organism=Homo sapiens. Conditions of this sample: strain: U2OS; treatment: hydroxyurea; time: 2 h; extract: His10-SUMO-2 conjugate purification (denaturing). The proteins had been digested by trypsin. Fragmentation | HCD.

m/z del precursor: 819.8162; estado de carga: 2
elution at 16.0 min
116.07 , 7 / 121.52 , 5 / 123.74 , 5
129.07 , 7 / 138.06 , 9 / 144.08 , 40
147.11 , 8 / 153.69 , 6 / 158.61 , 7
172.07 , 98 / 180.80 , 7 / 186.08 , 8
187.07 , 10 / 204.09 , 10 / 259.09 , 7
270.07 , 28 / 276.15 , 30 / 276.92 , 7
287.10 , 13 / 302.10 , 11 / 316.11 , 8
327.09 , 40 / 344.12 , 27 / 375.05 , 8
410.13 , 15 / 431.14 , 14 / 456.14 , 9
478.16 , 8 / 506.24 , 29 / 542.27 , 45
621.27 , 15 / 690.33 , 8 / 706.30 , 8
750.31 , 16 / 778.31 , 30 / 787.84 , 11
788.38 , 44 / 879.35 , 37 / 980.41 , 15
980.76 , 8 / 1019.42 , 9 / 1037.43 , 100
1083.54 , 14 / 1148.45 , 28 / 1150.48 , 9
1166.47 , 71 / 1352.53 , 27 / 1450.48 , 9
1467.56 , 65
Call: (carb)-QDGEEGTEEDTEEK
Certainty: 99%
PTMs: carbamylation on the N-terminus; Elemental formula: C62H95N17O35; Theoretical neutral mass: 1637.6176 Da; Precursor mass error: +0.1 ppm; Organism: Homo sapiens
Marked peaks: [(147.11, "y1"), (276.15, "y2"), (506.24, "y4"), (621.27, "y5"), (750.31, "y6"), (879.35, "y7"), (980.41, "y8"), (1037.43, "y9"), (1166.47, "y10"), (1352.53, "y12"), (1467.56, "y13"), (172.07, "b1"), (287.10, "b2"), (344.12, "b3"), (1019.42, "y9-H2O"), (1148.45, "y10-H2O"), (270.07, "b2-NH3"), (327.09, "b3-NH3"), (456.14, "b4-NH3"), (144.08, "a1"), (187.07, "int. GE"), (259.09, "int. EE"), (302.10, "int. DGE"), (316.11, "int. GEE"), (431.14, "int. DGEE")]